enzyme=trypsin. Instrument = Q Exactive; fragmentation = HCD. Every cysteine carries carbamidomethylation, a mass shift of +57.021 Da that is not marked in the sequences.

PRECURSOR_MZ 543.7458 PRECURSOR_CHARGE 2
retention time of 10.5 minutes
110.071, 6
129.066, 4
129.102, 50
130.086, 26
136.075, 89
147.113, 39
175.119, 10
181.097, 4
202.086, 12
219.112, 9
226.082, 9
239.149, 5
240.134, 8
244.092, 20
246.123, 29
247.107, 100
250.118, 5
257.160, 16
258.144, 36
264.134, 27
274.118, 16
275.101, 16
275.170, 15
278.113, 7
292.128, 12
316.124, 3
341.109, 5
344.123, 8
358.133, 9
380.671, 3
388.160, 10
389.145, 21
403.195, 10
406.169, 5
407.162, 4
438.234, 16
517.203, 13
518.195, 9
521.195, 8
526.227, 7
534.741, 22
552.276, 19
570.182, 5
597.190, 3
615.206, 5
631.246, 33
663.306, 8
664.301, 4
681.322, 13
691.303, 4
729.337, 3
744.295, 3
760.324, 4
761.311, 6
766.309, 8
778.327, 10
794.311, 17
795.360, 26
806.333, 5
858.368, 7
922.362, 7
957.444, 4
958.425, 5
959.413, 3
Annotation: 129.102 -> y1-H2O; 130.086 -> y1-NH3; 136.075 -> imm Y; 147.113 -> y1; 226.082 -> int(NE-H2O); 244.092 -> int(NE); 250.118 -> int(YN-CO); 257.160 -> y2-H2O; 258.144 -> y2-NH3; 264.134 -> a2; 274.118 -> b2-H2O; 275.101 -> b2-NH3; 275.170 -> y2; 278.113 -> int(YN); 292.128 -> b2; 358.133 -> int(NEN); 388.160 -> b3-H2O; 389.145 -> b3-NH3; 406.169 -> b3; 438.234 -> y3; 517.203 -> b4-H2O; 521.195 -> int(YNEN); 534.741 -> precursor-H2O^2+; 552.276 -> y4; 631.246 -> b5-H2O; 663.306 -> y5-H2O; 664.301 -> y5-NH3; 681.322 -> y5; 778.327 -> y6-NH3; 794.311 -> b6-H2O; 795.360 -> y6; 922.362 -> b7-H2O; 958.425 -> y7
Best hit: QYNENYQK
Certainty: very strong, 99%
Modified residues: none
Theoretical neutral mass: 1085.4778 Da
Precursor mass error: -0.7 ppm
Precursor neutral mass: 1085.477 Da